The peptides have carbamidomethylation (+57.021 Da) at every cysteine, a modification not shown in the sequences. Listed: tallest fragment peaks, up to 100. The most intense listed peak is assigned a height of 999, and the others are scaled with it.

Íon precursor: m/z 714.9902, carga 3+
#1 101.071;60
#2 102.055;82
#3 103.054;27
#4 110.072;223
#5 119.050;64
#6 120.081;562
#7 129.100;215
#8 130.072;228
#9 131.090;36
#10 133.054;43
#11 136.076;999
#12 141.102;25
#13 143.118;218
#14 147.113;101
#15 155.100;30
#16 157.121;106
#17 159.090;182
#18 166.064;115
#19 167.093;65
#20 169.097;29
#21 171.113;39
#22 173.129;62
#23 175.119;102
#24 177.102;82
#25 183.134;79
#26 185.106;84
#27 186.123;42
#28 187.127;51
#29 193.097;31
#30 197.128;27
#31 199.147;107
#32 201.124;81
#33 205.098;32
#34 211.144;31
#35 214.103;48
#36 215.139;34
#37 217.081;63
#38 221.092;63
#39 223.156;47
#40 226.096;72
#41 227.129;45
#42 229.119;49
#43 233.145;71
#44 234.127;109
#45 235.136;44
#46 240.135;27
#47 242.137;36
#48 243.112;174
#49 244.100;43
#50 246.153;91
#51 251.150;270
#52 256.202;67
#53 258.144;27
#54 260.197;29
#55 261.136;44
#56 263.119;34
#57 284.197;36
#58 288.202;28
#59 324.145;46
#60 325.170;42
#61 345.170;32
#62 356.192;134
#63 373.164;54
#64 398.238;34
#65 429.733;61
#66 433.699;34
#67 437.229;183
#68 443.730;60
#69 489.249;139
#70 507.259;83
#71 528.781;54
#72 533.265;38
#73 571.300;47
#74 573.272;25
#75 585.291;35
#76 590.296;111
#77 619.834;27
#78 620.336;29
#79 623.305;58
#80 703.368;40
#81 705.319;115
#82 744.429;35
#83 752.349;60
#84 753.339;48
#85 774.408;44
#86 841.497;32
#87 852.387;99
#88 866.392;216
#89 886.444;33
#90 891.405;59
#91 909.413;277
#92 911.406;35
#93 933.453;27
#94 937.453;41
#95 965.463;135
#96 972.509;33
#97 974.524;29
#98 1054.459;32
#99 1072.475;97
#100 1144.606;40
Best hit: IHWWENVYGFDM(+15.99)TCIR, 98%
Calculated mass: 2141.9452 Da; Mass error: +1.7 ppm; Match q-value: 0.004; Protein match: Protein arginine N-methyltransferase 8 (PRMT8, Q9NR22); Neutral mass: 2141.949 Da
Fragment matches:
102.055 → E immonium
110.072 → H immonium
120.081 → F immonium
136.076 → Y immonium
159.090 → W immonium
175.119 → y1
223.156 → a2
251.150 → b2
288.202 → y2
433.699 → b6^2
437.229 → b3
623.305 → b4
752.349 → b5
866.392 → b6
965.463 → b7

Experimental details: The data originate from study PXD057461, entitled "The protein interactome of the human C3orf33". The sample was taken from Homo sapiens. Recorded for this sample: strain: U2OS; material: cells; genotype: stable expression of 3xFlag-tagged C3orf33; treatment: anti-Flag affinity purification; medium: DMEM high glucose with 10% FBS; extract: anti-Flag bead eluate (3xFlag peptide competition). Proteins were digested with trypsin. Data were collected on Q Exactive.